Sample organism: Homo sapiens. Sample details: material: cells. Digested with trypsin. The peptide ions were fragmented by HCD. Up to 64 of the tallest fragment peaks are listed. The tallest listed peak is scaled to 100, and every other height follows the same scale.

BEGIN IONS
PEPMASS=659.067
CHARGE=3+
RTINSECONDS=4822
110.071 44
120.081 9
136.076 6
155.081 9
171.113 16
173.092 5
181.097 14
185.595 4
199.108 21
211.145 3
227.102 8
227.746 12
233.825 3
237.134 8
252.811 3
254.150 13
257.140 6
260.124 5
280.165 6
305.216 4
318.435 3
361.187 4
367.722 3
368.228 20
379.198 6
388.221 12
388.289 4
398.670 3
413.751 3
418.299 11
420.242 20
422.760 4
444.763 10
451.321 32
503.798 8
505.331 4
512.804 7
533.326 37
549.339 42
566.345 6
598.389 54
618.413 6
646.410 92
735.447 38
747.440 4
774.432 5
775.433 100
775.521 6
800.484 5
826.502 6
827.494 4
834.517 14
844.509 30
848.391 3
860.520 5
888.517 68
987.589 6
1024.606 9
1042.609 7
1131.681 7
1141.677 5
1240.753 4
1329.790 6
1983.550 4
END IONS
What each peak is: 110.071 = immonium H, 120.081 = immonium F, 171.113 = int(PT-CO), 181.097 = int(PT-H2O), 199.108 = int(PT), 211.145 = int(LP), 237.134 = int(VH), 305.216 = whole tag, 368.228 = y3++, 420.242 = b1, 451.321 = y1, 505.331 = a2, 533.326 = b2, 566.345 = y7++, 598.389 = y2, 618.413 = a3, 646.410 = b3, 735.447 = y3, 826.502 = b5-H2O, 834.517 = y4, 844.509 = b5, 1024.606 = b7-H2O, 1042.609 = b7, 1131.681 = y7, 1141.677 = b8, 1240.753 = b9, 1329.790 = y9
Proposed peptides: {"[TMTpro]-DILPTPTVVHFK[TMTpro]": "99%"}
PTMs: a TMTpro tag on the N-terminus and a TMTpro tag on K12; Theoretical neutral mass: 1974.1799 Da; Explained intensity: 56%; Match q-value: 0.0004; From protein: Tensin-4 (TNS4, Q8IZW8); Location: 612-623; Observed mass: 1974.179 Da; Residues whose order the peaks leave open: P4-T5, P6-T7